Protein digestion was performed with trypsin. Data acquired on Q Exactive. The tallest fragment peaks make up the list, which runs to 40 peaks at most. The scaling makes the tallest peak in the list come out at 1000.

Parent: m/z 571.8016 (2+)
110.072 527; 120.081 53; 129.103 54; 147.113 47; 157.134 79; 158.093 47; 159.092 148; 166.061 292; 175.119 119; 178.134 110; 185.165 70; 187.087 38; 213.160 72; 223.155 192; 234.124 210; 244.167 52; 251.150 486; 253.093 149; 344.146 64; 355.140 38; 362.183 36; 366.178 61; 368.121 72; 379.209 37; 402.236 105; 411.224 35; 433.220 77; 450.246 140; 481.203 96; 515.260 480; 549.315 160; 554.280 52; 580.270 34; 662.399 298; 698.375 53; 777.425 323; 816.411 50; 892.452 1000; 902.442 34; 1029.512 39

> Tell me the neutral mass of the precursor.
Computed: 1141.589 Da. Method: (m/z − 1.00728) × 2.

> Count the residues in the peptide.
10 residues in total.

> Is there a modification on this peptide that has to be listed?
None.

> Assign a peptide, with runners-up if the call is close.
LHDDLVAGFR - 0.99

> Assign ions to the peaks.
y8+ = 892.452 | imm H = 110.072 | b2+ = 251.150 | y9++ = 515.260 | y7+ = 777.425 | y6+ = 662.399 | a2+ = 223.155 | y5+ = 549.315 | internal HD = 253.093 | y4+ = 450.246 | y1+ = 175.119 | b4+ = 481.203 | y4-NH3+ = 433.220 | internal LV = 213.160 | internal HDD = 368.121 | internal LV-CO = 185.165 | internal DDL = 344.146 | b3+ = 366.178 | imm F = 120.081 | y1-NH3+ = 158.093 | y9+ = 1029.512 | y3+ = 379.209 | y3-NH3+ = 362.183

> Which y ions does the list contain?
y1, y3, y4, y5, y6, y7, y8 and y9.

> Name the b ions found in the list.
b2, b3 and b4.